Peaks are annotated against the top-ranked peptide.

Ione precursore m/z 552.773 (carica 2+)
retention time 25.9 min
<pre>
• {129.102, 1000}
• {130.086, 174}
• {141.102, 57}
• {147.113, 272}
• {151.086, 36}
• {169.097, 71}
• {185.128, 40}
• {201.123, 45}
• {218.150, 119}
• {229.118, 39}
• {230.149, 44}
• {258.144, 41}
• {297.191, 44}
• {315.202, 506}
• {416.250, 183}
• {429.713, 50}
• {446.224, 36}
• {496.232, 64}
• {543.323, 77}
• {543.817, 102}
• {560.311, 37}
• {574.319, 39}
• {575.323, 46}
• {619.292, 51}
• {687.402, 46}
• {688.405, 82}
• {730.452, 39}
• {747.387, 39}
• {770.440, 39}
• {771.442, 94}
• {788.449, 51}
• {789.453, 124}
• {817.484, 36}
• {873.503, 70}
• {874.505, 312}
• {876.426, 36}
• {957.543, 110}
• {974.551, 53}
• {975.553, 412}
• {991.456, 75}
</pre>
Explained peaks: y1-18 = 129.102, y1 = 147.113, y1-17 = 130.086, y8 = 991.456, y8^2+ = 496.232, y5 = 619.292, y7-18^2+ = 429.713, a2 = 201.123, y2-18 = 258.144, b2 = 229.118, y6 = 747.387, y7 = 876.426
Shortlist:
1. IDEKDVEEK, confident, 99%
Mods: none
Molecular formula: C46H77N11O20
Theoretical neutral mass: 1103.5346 Da
Intensity explained: 39%
Cleavages seen: 5 of 8
From protein: ARID domain-containing protein (AXG93_1962s1690, A0A176WG42)
Likely interfering peptide: KTGSSLITPAK, charge 2, m/z 551.83; its peaks: y2 = 218.150, b2 = 230.149, y3 = 315.202, y4 = 416.250, b6 = 574.319, b7 = 687.402, b8 = 788.449, y9 = 873.503, y10 = 974.551

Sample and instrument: The sample is from Marchantia polymorpha. For digestion, trypsin was used. Fragment spectra were generated by HCD and measured on Orbitrap Exploris 480.